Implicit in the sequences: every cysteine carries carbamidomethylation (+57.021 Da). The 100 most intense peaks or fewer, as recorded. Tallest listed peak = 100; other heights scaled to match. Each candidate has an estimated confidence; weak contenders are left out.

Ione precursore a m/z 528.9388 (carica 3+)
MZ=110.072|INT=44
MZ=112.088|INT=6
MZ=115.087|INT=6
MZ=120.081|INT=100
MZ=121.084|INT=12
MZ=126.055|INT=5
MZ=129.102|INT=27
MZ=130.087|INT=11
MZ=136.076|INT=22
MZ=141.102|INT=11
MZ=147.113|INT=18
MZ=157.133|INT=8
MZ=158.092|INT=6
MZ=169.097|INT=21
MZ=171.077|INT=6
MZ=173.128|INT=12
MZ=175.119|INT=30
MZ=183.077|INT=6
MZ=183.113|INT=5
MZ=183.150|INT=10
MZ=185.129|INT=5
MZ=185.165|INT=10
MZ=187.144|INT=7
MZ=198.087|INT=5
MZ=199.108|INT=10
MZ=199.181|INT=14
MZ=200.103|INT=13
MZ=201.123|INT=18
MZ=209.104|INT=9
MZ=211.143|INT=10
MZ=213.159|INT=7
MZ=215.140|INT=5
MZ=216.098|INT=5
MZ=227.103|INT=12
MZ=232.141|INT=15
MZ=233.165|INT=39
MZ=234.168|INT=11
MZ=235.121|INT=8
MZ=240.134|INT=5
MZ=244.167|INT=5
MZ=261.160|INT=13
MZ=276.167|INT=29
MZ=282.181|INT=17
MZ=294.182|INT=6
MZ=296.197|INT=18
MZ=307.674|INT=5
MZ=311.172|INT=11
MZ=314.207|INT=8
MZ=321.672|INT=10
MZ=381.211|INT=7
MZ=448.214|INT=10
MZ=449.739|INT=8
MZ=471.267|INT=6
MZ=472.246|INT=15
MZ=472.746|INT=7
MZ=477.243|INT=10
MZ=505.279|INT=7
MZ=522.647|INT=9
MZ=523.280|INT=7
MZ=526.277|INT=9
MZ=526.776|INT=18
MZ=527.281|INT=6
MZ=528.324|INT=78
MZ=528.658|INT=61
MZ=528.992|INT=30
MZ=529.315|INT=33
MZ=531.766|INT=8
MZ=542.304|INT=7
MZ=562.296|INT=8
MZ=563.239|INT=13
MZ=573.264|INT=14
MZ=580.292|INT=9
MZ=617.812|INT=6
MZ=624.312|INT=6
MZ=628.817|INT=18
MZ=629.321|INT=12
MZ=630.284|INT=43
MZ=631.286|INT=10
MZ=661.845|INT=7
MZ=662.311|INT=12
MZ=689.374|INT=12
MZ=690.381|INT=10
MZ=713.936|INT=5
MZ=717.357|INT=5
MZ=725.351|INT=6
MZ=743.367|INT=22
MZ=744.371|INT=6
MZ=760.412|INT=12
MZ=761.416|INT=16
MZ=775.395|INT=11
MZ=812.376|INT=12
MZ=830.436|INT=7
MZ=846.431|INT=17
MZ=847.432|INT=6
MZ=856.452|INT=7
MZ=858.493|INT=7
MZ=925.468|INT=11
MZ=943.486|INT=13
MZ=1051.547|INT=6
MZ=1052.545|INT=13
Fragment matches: y1 (147.113), y2 (294.182), y3 (381.211), y7 (725.351), y8 (812.376), y9 (925.468), y11++ (580.292), y12++ (628.817), b2 (216.098), b5 (523.280), b10++ (531.766), y1-H2O (129.102), y1-NH3 (130.087), b2-H2O (198.087), b3-H2O (311.172), b5-H2O (505.279), b6-H2O++ (321.672), Imm-H (110.072), Imm-F (120.081), Imm-F M+1 (121.084), y12++ M+1 (629.321)
Best candidate: QSLPPHLSSDAASFK, secure, 99%
Modified residues: none | Chemical formula: C70H109N19O23 | Theoretical neutral mass: 1583.7944 Da | Share of listed intensity explained: 25% | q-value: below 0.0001
Probable second peptide in the scan: FLAQAPGHAFAPQAR (3+), giving y1 (175.119), b2 (261.160), y4 (471.267), y5 (542.304), y6 (689.374), y7 (760.412), y10 (1051.547)

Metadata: Species sampled: Myxococcus xanthus DK 1622. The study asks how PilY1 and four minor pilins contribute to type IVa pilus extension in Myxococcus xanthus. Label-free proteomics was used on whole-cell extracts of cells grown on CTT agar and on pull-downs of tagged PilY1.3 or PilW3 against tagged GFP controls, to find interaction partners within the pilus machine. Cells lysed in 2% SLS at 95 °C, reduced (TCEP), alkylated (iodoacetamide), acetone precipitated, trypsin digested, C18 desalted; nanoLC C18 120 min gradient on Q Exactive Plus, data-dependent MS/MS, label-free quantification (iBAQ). Conditions of this sample: strain: DK1622 derivative. The protein sample was treated with trypsin for digestion.